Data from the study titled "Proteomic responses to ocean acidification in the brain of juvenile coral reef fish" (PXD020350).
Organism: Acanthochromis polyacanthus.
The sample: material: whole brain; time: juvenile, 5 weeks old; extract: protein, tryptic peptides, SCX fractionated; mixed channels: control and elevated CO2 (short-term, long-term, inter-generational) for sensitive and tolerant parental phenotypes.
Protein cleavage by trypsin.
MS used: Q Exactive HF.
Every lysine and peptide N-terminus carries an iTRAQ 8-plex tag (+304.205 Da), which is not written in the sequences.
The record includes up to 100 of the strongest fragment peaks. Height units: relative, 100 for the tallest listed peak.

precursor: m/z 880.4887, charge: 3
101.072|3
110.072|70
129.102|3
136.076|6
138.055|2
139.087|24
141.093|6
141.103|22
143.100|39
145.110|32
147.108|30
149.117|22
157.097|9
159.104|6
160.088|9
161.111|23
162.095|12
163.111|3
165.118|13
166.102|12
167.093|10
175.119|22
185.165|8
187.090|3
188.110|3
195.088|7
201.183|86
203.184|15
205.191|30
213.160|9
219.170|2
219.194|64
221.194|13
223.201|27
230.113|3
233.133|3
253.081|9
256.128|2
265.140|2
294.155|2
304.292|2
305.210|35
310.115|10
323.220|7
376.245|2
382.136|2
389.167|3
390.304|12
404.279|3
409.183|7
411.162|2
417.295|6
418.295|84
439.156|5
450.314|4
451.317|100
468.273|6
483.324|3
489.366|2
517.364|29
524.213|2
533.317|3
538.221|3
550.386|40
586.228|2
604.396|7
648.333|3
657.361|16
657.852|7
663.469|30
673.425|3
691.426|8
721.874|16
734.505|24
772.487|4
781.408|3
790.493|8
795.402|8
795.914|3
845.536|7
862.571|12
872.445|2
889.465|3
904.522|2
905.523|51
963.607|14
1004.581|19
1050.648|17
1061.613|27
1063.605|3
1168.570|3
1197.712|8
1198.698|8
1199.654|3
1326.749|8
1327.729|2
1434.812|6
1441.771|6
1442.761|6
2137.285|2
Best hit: IVSSVDVGHDEFSTQALVK
Certainty: near certain, 99%
Modifications: only the fixed ones
Chemical formula: C103[13C]14H191N29[15N]2O37
Calculated mass: 2638.4428 Da
Precursor error: +0.6 ppm
Explained intensity: 54%
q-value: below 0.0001
Protein: Spectrin beta chain (A0A3Q1EEU2)
Precursor neutral mass: 2638.444 Da
Peak identities: [(101.072, "imm Q"), (110.072, "imm H"), (129.102, "internal VG-CO"), (157.097, "internal VG"), (167.093, "internal GH-CO"), (185.165, "internal LV-CO"), (195.088, "internal GH"), (213.160, "internal LV"), (230.113, "internal TQ"), (294.155, "internal VGH"), (305.210, "intact tag"), (310.115, "internal GHD"), (382.136, "internal HDE"), (389.167, "internal SSVD"), (390.304, "a1"), (409.183, "internal DVGH"), (418.295, "b1"), (439.156, "internal GHDE"), (451.317, "y1"), (489.366, "a2"), (517.364, "b2"), (550.386, "y2"), (604.396, "b3"), (657.361, "b10^2+"), (663.469, "y3"), (673.425, "b4-H2O"), (691.426, "b4"), (721.874, "b11^2+"), (734.505, "y4"), (772.487, "b5-H2O"), (781.408, "y11-NH3^2+"), (790.493, "b5"), (795.402, "b12^2+"), (845.536, "y5-NH3"), (862.571, "y5"), (905.523, "b6"), (963.607, "y6"), (1004.581, "b7"), (1050.648, "y7"), (1061.613, "b8"), (1197.712, "y8"), (1326.749, "y9"), (1441.771, "y10"), (1442.761, "b11")]